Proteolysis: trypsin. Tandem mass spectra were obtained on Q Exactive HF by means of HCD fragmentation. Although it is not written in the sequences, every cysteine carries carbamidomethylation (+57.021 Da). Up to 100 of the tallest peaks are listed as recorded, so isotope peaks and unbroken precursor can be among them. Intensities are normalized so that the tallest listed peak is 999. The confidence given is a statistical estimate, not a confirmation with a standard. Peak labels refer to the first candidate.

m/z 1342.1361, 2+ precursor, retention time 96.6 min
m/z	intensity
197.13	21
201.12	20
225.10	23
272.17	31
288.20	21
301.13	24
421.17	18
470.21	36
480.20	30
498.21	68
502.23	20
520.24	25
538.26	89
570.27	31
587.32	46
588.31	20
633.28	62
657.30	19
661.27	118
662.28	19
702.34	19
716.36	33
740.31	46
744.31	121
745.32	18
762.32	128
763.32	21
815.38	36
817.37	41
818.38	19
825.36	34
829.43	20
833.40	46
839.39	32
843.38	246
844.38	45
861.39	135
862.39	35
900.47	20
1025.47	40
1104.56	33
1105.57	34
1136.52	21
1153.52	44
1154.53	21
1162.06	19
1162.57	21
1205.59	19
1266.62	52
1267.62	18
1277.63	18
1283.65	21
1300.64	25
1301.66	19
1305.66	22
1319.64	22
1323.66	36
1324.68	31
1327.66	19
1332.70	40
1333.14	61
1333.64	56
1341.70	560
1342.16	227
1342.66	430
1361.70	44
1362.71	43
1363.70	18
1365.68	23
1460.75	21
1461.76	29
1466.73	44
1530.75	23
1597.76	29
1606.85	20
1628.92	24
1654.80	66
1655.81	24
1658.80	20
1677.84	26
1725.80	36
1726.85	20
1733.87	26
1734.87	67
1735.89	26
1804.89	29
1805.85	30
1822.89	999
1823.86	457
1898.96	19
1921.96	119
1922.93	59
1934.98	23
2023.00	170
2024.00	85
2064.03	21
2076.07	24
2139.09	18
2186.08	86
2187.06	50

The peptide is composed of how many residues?
It has 23 residues.

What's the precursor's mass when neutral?
2682.258 Da, the result of (m/z minus 1.00728) times 2.

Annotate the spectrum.
538.26 (y4) | 740.31 (y6 +SD) | 839.39 (y7 +V) | 1025.47 (y8 +W) | 1153.52 (y9 +Q) | 1266.62 (y10 +I) | 1365.68 (y11 +V) | 1466.73 (y12 +T) | 1597.76 (y13 +M) | 1654.80 (y14 +G) | 1725.80 (y15 +A) | 1822.89 (y16 +P) | 1921.96 (y17 +V) | 2023.00 (y18 +T) | 2186.08 (y19 +Y) | 1162.06 (y20²⁺ +H) | 1205.59 (y21²⁺ +S) | 498.21 (b4) | 661.27 (b5 +Y) | 762.32 (b6 +T) | 861.39 (b7 +V) | 1530.75 (b14) | 1658.80 (b15 +Q) | 1804.89 (y16-H2O) | 1805.85 (y16-NH3) | 480.20 (b4-H2O) | 744.31 (b6-H2O) | 843.38 (b7-H2O) | 470.21 (a4) | 633.28 (a5) | 833.40 (a7) | 1333.14 (precursor-H2O²⁺) | 197.13 (internal VP) | 201.12 (internal TV) | 225.10 (internal SH) | 301.13 (internal HY) | 662.28 (b5 iso1) | 745.32 (b6-H2O iso1) | 763.32 (b6 iso1) | 844.38 (b7-H2O iso1) | 862.39 (b7 iso1) | 1154.53 (y9 iso1) | 1162.57 (y20²⁺ iso1) | 1267.62 (y10 iso1) | 1333.64 (precursor-H2O²⁺ iso1) | 1655.81 (y14 iso1) | 2024.00 (y18 iso1)

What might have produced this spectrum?
1. SWSHYTVPAGMTVIQWVSDFSER (high)